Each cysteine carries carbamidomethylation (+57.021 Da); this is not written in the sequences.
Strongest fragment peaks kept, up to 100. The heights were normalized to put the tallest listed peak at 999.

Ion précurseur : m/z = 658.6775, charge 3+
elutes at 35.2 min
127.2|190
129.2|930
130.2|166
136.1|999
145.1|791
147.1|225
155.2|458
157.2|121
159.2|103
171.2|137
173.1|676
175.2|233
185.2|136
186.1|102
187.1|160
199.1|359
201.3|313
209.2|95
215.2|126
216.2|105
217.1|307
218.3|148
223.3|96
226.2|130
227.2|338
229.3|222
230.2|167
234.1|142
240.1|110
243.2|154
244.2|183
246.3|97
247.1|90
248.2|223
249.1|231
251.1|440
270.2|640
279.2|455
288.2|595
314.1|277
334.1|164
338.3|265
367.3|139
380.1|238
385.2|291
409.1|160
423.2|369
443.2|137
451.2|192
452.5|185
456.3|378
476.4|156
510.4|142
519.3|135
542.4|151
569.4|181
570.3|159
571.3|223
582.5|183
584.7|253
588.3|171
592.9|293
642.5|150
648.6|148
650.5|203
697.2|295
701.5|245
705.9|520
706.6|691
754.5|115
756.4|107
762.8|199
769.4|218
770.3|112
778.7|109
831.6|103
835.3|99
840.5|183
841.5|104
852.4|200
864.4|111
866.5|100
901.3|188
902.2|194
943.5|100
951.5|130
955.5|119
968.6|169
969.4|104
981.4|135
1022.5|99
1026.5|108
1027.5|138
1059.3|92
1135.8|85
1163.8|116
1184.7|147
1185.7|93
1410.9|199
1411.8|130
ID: ATDYIPESEKASIIAHTK
ID confidence: 0.99
Modified residues: none; Matched intensity: 41%; Bonds covered: 13 of 17; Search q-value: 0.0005
Fragment matches: 147.1 [y1 +K], 248.2 [y2 +T], 385.2 [y3 +H], 456.3 [y4 +A], 569.4 [y5 +I], 769.4 [y7 +SI], 840.5 [y8 +A], 968.6 [y9 +K], 1184.7 [y11 +SE], 592.9 [y11(2+)], 1410.9 [y13 +PE], 705.9 [y13(2+)], 762.8 [y14(2+) +I], 173.1 [b2 +AT], 288.2 [b3 +D], 451.2 [b4 +Y], 129.2 [y1-H2O], 367.3 [y3-H2O], 155.2 [b2-H2O], 270.2 [b3-H2O], 145.1 [a2], 136.1 [Imm-Y], 770.3 [y7 iso1], 841.5 [y8 iso1], 969.4 [y9 iso1], 1185.7 [y11 iso1], 1411.8 [y13 iso1]

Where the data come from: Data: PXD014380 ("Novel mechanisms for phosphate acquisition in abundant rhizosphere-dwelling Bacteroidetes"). The origin of the sample is Flavobacterium sp. 316. Cultures in Minimal A medium (glucose) with 1.4 mM or 50 µM KH2PO4, harvested mid-exponential (~18 h); tryptic peptides, nanoLC reversed phase C18 (PepMap), Orbitrap Fusion, HCD with ion trap MS2, label-free quantification (MaxQuant). Sample details: strain: DSM2064 (UW101); treatment: phosphate replete; dose: 1.4 mM KH2PO4; medium: Minimal A medium with glucose. Digested with trypsin. The spectra were recorded on Orbitrap Fusion ETD. Fragment masses are of low resolution, good to about 0.5 m/z.